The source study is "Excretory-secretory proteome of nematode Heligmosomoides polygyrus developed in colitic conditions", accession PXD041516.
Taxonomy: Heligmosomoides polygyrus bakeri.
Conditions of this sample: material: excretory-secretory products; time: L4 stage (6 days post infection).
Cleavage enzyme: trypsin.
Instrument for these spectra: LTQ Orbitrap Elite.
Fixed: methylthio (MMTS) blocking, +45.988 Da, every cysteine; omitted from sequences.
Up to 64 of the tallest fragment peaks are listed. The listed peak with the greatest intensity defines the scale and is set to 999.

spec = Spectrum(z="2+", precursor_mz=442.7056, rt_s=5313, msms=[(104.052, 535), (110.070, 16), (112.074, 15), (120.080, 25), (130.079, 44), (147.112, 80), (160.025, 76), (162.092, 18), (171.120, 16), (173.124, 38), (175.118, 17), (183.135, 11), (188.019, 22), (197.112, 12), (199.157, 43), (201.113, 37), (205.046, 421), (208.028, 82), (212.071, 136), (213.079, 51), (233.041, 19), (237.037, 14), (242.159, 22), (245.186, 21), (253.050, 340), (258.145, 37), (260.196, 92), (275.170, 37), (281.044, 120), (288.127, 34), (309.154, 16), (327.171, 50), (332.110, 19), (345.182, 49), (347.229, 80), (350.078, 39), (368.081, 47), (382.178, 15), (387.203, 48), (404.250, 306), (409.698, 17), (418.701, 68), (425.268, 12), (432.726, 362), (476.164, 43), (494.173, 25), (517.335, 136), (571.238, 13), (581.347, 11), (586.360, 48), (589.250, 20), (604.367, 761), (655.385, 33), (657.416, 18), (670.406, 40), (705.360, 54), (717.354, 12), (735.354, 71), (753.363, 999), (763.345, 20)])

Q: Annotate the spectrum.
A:
147.112 y1
260.196 y2
347.229 y3
404.250 y4
517.335 y5
604.367 y6
753.363 y7
281.044 b2
368.081 b3
586.360 y6-18
735.354 y7-18
253.050 a2
237.037 int. CS
258.145 int. SIG
104.052 Imm-M

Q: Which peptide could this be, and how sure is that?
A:
* MCSIGSLK - very strong, 99%